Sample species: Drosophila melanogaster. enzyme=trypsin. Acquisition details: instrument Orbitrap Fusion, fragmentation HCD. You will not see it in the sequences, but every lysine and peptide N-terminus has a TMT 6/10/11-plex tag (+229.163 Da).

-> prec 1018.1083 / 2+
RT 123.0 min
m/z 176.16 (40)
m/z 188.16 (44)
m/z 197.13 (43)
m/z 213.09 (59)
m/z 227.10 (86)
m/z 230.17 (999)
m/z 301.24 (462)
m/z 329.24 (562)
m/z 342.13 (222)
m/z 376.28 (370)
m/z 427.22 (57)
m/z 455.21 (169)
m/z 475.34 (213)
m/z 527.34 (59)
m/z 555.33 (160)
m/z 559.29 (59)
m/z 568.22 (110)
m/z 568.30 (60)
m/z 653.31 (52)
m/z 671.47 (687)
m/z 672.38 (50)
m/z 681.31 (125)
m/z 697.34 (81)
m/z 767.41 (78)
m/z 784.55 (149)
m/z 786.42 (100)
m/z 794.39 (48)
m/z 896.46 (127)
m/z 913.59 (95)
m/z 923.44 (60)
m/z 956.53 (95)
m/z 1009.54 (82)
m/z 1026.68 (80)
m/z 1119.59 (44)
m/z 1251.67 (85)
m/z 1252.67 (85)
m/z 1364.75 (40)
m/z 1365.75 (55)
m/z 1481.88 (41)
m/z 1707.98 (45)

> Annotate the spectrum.
y1+ +K (376.28); y2+ +V (475.34); y4+ +PV (671.47); y5+ +L (784.55); y6+ +E (913.59); y7+ +I (1026.68); b1+ +V (329.24); b3+ +PE (555.33); b5+ +PD (767.41); b6+ +E (896.46); b7+ +I (1009.54); b9+ +IE (1251.67); b10+ +L (1364.75); a1+ (301.24); a3+ (527.34); internal-PV (197.13); internal-PD (213.09); internal-PE (227.10); internal-EPD (342.13); internal-PDEI (455.21); internal-PEPDE (568.22); internal-PDEII (568.30); internal-PEPDEI (681.31); internal-PDEIIE (697.34); cleaved tag (230.17); b9+ isotope (1252.67); b10+ isotope (1365.75)

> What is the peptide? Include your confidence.
1. VPEPDEIIELPVVK	99%

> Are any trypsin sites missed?
No, none.

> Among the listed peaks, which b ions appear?
b1, b3, b5, b6, b7, b9 and b10.

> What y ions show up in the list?
y1, y2, y4, y5, y6 and y7.